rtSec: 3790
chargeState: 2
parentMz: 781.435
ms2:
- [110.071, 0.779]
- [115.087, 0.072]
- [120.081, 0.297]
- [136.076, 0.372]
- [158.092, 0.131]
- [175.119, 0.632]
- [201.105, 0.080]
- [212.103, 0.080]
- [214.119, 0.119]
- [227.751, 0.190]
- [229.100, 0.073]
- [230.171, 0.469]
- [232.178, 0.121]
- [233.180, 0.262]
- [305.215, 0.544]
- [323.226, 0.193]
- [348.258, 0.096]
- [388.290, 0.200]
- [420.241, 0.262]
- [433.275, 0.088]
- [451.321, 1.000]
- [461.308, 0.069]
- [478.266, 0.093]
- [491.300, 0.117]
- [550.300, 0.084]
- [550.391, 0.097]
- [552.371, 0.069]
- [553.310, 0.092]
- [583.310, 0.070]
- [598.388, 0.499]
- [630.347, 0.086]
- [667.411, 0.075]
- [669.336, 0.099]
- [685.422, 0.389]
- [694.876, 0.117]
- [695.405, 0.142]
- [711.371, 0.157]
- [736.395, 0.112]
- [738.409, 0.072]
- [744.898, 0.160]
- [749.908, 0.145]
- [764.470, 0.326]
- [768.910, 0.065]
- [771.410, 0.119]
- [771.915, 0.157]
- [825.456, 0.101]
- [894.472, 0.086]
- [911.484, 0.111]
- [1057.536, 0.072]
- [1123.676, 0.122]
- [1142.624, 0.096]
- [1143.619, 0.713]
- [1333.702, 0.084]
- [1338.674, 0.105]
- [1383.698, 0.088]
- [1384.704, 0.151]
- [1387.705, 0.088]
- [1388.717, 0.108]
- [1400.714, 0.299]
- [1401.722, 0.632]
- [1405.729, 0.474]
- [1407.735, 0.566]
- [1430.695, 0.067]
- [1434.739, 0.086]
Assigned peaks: 175.119 is y1; 738.409 is y6; 1142.624 is y9; 420.241 is b1; 583.310 is b2; 711.371 is b3; 911.484 is b5; 158.092 is y1-NH3; 1057.536 is b6-NH3; 136.076 is Imm-Y; 305.215 is cleaved tag
ID: (+304.21)-DYQLSYLSLR
Conf.: 90%
Modified residues: a TMTpro tag on the N-terminus
Formula: C65[13C]7H113N15[15N]2O21
Calculated mass: 1560.8472 Da
Intensity explained: 19%
Bond coverage: 6 of 9
Organism: Homo sapiens

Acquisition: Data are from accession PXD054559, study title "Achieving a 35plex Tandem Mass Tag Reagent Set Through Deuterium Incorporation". Organism(s): Homo sapiens. Sample conditions: material: cells. Protease: trypsin. Fragmentation = HCD.